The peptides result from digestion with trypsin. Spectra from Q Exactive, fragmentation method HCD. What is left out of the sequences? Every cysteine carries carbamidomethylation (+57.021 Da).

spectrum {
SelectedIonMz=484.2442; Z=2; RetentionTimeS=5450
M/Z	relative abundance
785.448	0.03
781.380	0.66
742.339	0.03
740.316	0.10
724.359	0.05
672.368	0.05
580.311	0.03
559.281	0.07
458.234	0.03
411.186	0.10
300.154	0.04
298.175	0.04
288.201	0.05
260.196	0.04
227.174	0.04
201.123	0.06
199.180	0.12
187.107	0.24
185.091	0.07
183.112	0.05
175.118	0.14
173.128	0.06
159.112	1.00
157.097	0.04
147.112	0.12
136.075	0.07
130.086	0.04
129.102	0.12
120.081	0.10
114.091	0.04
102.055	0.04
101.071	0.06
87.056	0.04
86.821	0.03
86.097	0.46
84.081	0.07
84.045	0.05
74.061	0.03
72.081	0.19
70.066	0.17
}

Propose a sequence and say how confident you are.
* SVGGSYELR (prob. 0.98)

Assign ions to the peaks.
V immonium at 72.081, E-H2O immonium at 84.045, L/I immonium at 86.097, E immonium at 102.055, internal VG-CO at 129.102, Y immonium at 136.075, internal VG at 157.097, a2 at 159.112, y1 at 175.118, b2 at 187.107, y2 at 288.201, y4 at 580.311, y6 at 724.359, y7 at 781.380

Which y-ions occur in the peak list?
y1, y2, y4, y6 and y7.

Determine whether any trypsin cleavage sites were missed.
There are none.

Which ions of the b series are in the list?
b2.